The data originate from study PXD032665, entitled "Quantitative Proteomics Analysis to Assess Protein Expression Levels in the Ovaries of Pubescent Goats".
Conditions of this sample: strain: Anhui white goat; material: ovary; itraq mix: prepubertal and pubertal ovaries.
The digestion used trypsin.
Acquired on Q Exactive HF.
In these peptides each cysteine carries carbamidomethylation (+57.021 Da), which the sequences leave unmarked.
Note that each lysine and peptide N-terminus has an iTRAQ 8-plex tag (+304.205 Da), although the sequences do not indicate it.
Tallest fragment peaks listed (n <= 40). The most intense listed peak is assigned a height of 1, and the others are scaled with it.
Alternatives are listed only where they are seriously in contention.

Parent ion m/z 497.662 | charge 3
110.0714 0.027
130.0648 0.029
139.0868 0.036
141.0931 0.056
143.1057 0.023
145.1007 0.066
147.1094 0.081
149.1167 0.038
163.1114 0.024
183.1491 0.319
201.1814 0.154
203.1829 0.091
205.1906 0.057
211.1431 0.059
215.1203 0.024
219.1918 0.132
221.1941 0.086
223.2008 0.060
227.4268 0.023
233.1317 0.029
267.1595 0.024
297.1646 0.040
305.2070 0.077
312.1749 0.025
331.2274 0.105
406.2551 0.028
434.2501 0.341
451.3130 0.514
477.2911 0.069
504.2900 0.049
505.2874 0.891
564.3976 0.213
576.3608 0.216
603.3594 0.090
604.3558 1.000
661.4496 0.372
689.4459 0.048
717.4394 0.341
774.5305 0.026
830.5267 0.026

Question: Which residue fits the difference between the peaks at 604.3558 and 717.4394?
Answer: That is a gap of 113.0836, so it matches leucine or isoleucine (L/I) (residue mass 113.0841).

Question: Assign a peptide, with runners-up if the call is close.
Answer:
* EAVILPIK (0.99)

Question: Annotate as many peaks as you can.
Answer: 183.1491 -> LP-28 internal; 211.1431 -> LP internal; 331.2274 -> y3^2; 406.2551 -> a1; 434.2501 -> b1; 451.3130 -> y1; 477.2911 -> a2; 505.2874 -> b2; 564.3976 -> y2; 576.3608 -> a3; 604.3558 -> b3; 661.4496 -> y3; 689.4459 -> a4; 717.4394 -> b4; 774.5305 -> y4; 830.5267 -> b5

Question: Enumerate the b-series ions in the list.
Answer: b1, b2, b3, b4 and b5.

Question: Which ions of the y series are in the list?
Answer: y1, y2, y3 and y4.